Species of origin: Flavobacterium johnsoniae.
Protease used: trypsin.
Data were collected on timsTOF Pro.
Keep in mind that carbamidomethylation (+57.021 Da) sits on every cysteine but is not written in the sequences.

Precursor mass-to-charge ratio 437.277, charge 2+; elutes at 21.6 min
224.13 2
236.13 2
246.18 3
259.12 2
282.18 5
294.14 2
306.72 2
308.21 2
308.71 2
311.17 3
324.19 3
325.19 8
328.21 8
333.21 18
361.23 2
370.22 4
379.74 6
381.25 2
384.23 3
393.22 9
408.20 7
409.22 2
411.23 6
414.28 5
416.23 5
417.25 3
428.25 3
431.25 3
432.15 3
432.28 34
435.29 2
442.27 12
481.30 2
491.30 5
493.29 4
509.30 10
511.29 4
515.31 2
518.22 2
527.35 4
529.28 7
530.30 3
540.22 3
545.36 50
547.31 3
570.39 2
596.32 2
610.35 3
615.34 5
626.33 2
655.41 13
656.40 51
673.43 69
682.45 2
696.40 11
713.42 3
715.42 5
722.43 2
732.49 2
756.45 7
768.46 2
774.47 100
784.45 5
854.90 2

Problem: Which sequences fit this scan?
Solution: VTQIVSVK
Estimated probability: 0.99
Lower-ranked matches: n/a

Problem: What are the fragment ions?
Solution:
m/z 774.47: y7+
m/z 673.43: y6+
m/z 656.40: y6-NH3+
m/z 545.36: y5+
m/z 432.28: y4+
m/z 333.21: y3+
m/z 655.41: y6-H2O+
m/z 328.21: y6-H2O++
m/z 756.45: y7-H2O+
m/z 414.28: y4-H2O+
m/z 527.35: y5-H2O+
m/z 246.18: y2+
m/z 311.17: b3-H2O+

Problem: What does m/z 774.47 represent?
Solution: m/z 774.47 is y7+: the last 7 residues (TQIVSVK), charge 1+.

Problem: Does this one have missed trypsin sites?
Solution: None.

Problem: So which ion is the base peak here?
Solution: Peak m/z 774.47 -> y7+: the last 7 residues (TQIVSVK), charge 1+.

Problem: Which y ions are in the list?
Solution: y2, y3, y4, y5, y6 and y7.